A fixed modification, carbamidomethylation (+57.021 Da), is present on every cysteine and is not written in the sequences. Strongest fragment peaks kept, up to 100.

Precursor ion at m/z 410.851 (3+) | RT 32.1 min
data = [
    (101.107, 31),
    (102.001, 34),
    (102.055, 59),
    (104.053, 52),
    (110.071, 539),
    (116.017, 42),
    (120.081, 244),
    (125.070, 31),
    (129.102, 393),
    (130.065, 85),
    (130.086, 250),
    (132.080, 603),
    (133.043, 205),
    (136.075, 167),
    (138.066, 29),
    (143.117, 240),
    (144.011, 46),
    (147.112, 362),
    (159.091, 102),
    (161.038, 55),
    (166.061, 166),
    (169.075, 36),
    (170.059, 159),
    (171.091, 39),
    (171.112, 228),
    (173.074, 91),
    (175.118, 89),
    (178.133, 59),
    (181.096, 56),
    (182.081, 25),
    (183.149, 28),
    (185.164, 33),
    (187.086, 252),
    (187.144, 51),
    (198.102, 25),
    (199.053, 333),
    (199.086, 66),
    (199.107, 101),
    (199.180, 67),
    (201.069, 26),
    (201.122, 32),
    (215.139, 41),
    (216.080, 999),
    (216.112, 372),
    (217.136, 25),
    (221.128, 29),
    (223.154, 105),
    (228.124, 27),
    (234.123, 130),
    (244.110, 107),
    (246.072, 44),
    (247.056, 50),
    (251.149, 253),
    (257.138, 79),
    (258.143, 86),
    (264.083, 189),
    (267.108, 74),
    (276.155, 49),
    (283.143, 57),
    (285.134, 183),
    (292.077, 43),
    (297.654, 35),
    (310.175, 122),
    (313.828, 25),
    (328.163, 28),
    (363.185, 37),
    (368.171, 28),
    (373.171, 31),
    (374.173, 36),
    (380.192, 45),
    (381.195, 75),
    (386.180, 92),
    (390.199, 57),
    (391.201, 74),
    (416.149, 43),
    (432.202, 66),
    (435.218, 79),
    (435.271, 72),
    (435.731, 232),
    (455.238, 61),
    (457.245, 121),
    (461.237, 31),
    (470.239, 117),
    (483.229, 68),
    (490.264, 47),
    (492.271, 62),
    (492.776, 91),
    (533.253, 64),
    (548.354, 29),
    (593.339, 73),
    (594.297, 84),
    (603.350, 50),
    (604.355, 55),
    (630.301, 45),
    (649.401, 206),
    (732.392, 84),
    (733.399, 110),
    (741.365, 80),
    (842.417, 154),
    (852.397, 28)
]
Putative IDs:
#1 CMPTFHFYK: near certain
Molecular formula: C58H79N13O13S2
Intensity explained: 31%
Bonds covered: 7 of 8
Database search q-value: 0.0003
Neutral mass: 1229.531 Da
Peak annotations: immonium K = 101.107; immonium M = 104.053; immonium H = 110.071; immonium F = 120.081; y1-H2O = 129.102; y1-NH3 = 130.086; a1 = 133.043; immonium Y = 136.075; y1 = 147.112; a2 = 264.083; b2 = 292.077; y4(2+) = 297.654; y2 = 310.175; y7(3+) = 313.828; int. TFH-H2O = 368.171; int. TFH = 386.180; int. FHF = 432.202; y3 = 457.245; y7-H2O(2+) = 461.237; y7(2+) = 470.239; y4 = 594.297; int. PTFHF = 630.301; y5 = 741.365; y6 = 842.417

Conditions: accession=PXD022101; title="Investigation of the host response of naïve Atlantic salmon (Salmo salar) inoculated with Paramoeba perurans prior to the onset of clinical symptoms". Sample: Salmo salar. Experimental condition: material: blood serum. The proteins were cleaved with trypsin. The measurements used Q Exactive as the mass spectrometer and HCD for fragmentation.